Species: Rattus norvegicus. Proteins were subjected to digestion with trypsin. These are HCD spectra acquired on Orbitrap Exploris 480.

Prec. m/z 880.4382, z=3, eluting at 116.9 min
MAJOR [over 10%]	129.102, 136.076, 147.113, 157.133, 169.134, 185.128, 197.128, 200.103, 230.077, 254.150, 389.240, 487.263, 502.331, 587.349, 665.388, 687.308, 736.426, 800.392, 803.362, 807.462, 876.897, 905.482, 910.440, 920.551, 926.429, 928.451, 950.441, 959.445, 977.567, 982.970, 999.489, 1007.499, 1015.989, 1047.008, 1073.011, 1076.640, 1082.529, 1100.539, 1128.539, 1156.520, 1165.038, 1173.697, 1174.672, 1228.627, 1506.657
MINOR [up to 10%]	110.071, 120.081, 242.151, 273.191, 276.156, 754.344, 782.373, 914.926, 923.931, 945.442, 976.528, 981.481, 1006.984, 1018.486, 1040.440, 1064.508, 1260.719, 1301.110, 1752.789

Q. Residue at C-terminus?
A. Residue: arginine (R).

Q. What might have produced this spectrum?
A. LAAQYGALVFVDEC[Methylthio]HATGFLGPTGR
Confidence in the match: 90%
Also possible: n/a

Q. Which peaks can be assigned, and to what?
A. immonium H 110.071 | immonium F 120.081 | immonium Y 136.076 | a2 157.133 | b2 185.128 | internal-GAL 242.151 | y5 487.263 | y13-H2O++ 687.308 | y15++ 803.362 | y16++ 876.897 | y9 905.482 | y17++ 926.429 | y10 976.528 | y18++ 982.970 | y19++ 1018.486 | y20++ 1047.008 | y21++ 1128.539 | y14 1506.657 | y16 1752.789

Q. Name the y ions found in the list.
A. y5, y9, y10, y14, y15, y16, y17, y18, y19, y20 and y21.

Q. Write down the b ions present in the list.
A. b2.

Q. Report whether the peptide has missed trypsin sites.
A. None present.

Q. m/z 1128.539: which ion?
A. For m/z 1128.539, the assignment is y21++: the last 21 residues (YGALVFVDECHATGFLGPTGR), charge 2+.